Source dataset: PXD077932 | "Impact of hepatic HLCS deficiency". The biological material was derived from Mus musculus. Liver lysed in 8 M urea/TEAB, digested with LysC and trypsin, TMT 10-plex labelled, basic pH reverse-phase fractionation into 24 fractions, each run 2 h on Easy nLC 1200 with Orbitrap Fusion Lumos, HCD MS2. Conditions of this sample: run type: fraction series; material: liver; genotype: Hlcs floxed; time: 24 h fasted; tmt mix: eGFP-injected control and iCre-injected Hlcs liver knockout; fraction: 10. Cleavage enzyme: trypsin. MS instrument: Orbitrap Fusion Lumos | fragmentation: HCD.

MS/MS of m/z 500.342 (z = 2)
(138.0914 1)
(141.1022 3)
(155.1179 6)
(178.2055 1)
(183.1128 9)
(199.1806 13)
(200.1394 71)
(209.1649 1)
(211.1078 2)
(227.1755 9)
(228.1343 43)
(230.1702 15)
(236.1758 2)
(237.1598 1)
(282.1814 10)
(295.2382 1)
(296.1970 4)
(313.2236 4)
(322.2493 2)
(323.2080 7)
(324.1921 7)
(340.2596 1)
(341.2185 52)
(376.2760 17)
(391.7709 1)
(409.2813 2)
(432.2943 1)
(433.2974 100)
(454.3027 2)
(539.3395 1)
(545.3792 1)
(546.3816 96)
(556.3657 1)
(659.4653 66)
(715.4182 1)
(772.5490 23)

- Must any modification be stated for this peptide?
  Yes - a TMT 6/10/11-plex tag on K7.

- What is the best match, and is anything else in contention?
  NLLLLGK[TMT6plex]
Confidence in the match: near certain, 99%

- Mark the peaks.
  {"376.2760": "y1", "433.2974": "y2", "546.3816": "y3", "659.4653": "y4", "772.5490": "y5", "228.1343": "b2", "341.2185": "b3", "454.3027": "b4", "211.1078": "b2-NH3", "323.2080": "b3-H2O", "324.1921": "b3-NH3", "200.1394": "a2", "313.2236": "a3", "199.1806": "internal LL-CO", "227.1755": "internal LL", "340.2596": "internal LLL", "230.1702": "intact tag"}

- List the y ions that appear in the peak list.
  y1, y2, y3, y4 and y5.

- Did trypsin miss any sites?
  Missed cleavages: none.